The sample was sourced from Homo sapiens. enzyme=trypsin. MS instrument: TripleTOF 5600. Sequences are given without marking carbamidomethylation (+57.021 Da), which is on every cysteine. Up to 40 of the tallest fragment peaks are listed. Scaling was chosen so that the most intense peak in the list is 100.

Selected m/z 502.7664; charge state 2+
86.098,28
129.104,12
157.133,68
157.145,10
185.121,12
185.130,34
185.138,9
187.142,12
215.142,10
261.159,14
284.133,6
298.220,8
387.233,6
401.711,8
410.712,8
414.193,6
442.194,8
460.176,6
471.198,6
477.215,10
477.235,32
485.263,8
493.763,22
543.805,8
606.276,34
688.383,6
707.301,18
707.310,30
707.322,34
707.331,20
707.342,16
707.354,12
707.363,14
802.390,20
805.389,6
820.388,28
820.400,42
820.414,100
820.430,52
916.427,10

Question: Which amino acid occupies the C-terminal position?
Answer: Lysine, i.e. K.

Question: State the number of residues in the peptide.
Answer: It has 9 residues.

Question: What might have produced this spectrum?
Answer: AILTESENK
Estimated probability: 0.99

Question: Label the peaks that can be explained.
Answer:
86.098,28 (immonium L/I)
129.104,12 (y1-H2O)
157.133,68 (a2)
157.145,10 (unknown)
185.121,12 (unknown)
185.130,34 (b2)
185.138,9 (unknown)
187.142,12 (unknown)
215.142,10 (int(LT))
261.159,14 (y2)
284.133,6 (unknown)
298.220,8 (b3)
387.233,6 (unknown)
401.711,8 (y7-H2O^2)
410.712,8 (y7^2)
414.193,6 (unknown)
442.194,8 (unknown)
460.176,6 (unknown)
471.198,6 (unknown)
477.215,10 (unknown)
477.235,32 (y4)
485.263,8 (unknown)
493.763,22 (precursor-H2O^2)
543.805,8 (unknown)
606.276,34 (y5)
688.383,6 (unknown)
707.301,18 (unknown)
707.310,30 (unknown)
707.322,34 (y6)
707.331,20 (unknown)
707.342,16 (unknown)
707.354,12 (unknown)
707.363,14 (unknown)
802.390,20 (y7-H2O)
805.389,6 (unknown)
820.388,28 (unknown)
820.400,42 (y7)
820.414,100 (unknown)
820.430,52 (unknown)
916.427,10 (unknown)

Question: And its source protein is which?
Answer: Golgin subfamily A member 4 (GOLGA4, Q13439), residues 546 to 554.